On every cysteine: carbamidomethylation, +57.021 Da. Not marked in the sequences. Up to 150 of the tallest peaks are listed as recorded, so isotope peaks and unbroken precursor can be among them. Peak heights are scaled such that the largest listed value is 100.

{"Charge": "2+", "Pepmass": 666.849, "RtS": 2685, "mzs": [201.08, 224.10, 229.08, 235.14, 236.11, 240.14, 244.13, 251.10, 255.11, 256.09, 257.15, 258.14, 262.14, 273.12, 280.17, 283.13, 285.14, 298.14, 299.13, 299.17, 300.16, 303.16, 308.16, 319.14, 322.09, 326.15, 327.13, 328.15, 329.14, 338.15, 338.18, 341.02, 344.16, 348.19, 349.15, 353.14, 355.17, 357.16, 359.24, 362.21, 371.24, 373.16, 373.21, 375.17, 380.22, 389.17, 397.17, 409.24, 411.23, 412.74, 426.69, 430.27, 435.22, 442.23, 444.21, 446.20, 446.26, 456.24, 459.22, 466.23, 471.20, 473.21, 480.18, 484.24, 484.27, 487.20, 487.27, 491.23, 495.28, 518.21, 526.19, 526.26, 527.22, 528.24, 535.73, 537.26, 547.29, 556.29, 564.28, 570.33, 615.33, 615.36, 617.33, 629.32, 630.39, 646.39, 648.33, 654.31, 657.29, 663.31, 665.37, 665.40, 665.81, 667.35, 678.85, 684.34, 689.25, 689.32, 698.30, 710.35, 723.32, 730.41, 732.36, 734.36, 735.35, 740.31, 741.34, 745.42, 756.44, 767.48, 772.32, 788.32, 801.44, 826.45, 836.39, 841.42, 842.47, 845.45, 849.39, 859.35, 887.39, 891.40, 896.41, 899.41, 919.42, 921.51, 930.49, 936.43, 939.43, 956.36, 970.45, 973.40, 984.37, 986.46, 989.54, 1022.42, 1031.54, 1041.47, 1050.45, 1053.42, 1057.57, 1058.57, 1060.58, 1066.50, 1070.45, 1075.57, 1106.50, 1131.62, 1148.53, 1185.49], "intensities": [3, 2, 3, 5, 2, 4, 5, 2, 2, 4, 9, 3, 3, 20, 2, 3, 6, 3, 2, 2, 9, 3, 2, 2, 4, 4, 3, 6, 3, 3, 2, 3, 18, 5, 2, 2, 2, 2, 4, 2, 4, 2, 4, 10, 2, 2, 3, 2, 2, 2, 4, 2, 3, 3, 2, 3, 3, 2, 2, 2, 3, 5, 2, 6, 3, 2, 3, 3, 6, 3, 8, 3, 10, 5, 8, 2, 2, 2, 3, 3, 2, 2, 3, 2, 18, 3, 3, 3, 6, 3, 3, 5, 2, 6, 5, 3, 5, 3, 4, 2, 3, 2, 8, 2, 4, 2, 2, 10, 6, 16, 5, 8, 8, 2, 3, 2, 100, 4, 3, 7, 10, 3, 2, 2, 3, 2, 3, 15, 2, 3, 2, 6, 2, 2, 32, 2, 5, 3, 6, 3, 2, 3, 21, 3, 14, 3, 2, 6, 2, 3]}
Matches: {"NSAAFPDSLAIAR": "99%"}
Formula: C58H93N17O19 | Theoretical neutral mass: 1331.6834 Da | Share of listed intensity explained: 36% | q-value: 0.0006
Peak labels:
ion	m/z
b3-18	255.11
b3-17	256.09
b3	273.12
b4-18	326.15
b4-17	327.13
b4	344.16
y3	359.24
y8-18^2	412.74
y4	430.27
b5-18	473.21
int PDSLA	484.24
b5	491.23
y9^2	495.28
y6	630.39
y7	745.42
b8-18	772.32
y8	842.47
y9	989.54
y10	1060.58
y11	1131.62

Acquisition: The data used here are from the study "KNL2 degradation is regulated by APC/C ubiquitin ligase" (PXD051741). Sampled organism(s): Arabidopsis thaliana. The protein sample was treated with trypsin for digestion. The measurements were made on maXis.